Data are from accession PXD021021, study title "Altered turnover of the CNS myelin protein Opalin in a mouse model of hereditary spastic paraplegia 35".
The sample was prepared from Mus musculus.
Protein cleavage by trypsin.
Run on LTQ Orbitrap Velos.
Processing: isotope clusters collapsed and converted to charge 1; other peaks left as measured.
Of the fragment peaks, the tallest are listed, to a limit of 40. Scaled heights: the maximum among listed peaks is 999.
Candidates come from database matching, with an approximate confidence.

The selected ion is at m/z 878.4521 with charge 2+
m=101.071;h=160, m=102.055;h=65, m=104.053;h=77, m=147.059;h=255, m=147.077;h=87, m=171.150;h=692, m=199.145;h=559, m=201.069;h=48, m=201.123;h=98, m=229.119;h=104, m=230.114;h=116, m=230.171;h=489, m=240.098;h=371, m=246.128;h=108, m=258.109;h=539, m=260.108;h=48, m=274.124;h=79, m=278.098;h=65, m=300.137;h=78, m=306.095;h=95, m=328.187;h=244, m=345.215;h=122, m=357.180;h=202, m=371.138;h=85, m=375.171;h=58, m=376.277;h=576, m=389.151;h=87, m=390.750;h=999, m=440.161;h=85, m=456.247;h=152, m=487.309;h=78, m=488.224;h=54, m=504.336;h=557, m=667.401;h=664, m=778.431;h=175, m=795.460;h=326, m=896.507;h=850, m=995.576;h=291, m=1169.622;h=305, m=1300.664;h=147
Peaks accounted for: y1 +K[TMT6plex] 376.28, y2 +Q 504.34, y3 +Y 667.40, y4 +Q 795.46, y5 +T 896.51, y6 +V 995.58, y7 +C[Propionamide] 1169.62, y8 +M 1300.66, b2 +VV 199.15, b3 +E 328.19, b4 +Q 456.25, y2-NH3 487.31, y4-NH3 778.43, a2 171.15, internal VT 201.12, internal VE 229.12, internal TQ 230.11, internal EQ-H2O 240.10, internal C[Propionamide]V-CO 246.13, internal EQ 258.11, internal QM 260.11, internal C[Propionamide]V 274.12, internal MC[Propionamide]-CO 278.10, internal MC[Propionamide] 306.10, internal VEQ 357.18, internal EQM-H2O 371.14, internal C[Propionamide]VT 375.17, internal EQM 389.15, imm(Q) 101.07, imm(E) 102.06, imm(M) 104.05, whole tag 230.17
Hits: {"VVEQMC[Propionamide]VTQYQK[TMT6plex]": 0.99}
Formula: C73[13C]4H127N18[15N]O23S2
Calculated monoisotopic mass: 1754.8898 Da
Error: -0.1 ppm
Backbone bonds with an ion: 10 of 11
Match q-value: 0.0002
Observed mass: 1754.890 Da
Order not fixed by the main ion series: none